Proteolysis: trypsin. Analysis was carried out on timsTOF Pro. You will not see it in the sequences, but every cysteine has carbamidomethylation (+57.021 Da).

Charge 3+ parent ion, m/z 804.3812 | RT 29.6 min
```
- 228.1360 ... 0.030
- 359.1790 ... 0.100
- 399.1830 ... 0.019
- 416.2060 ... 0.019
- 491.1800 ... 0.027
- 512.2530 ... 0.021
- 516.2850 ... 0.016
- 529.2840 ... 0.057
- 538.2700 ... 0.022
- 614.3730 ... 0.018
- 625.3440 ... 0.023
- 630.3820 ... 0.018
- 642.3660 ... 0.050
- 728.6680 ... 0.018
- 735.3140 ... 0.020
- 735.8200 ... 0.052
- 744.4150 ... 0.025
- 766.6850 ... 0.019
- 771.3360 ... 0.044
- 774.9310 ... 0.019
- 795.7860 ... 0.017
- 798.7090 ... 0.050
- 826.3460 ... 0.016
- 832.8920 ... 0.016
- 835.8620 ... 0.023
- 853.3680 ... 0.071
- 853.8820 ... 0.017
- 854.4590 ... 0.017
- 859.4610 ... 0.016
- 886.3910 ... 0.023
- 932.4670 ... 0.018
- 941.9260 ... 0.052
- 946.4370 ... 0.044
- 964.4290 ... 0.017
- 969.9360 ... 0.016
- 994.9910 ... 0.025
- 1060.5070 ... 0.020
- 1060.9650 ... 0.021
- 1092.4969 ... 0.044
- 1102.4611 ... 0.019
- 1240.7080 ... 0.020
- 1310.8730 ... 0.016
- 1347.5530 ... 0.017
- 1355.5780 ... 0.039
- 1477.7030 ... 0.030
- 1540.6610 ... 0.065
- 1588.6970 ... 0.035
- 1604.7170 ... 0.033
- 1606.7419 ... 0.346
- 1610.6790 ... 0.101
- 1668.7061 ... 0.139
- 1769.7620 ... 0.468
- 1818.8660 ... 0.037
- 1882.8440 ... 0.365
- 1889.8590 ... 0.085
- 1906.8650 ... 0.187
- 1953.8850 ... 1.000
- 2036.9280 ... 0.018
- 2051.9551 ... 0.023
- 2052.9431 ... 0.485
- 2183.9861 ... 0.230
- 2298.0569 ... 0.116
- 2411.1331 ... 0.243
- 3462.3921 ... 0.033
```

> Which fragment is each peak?
y17 at 1953.8850 | y18 at 2052.9431 | y15 at 1769.7620 | y16 at 1882.8440 | prec at 2411.1331 | y19 at 2183.9861 | y14 at 1668.7061 | y20 at 2298.0569 | b3 at 359.1790 | y13 at 1540.6610 | b5 at 529.2840 | y16++ at 941.9260 | prec-NH3+++ at 798.7090 | b6 at 642.3660 | y19++ at 1092.4969 | y11 at 1355.5780 | y14-CH4SO at 1604.7170 | b2 at 228.1360 | b6-NH3 at 625.3440 | y4 at 538.2700 | b5-NH3 at 512.2530 | y12++ at 735.3140 | y19-CH4SO++ at 1060.5070 | y20+++ at 766.6850 | b18 at 2036.9280 | a6 at 614.3730 | y19+++ at 728.6680 | b8-NH3 at 854.4590 | y14-NH3++ at 826.3460

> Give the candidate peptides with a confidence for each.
{"LNMVAITQANAHM(+15.99)LM(+15.99)SDYEAR": "99%"}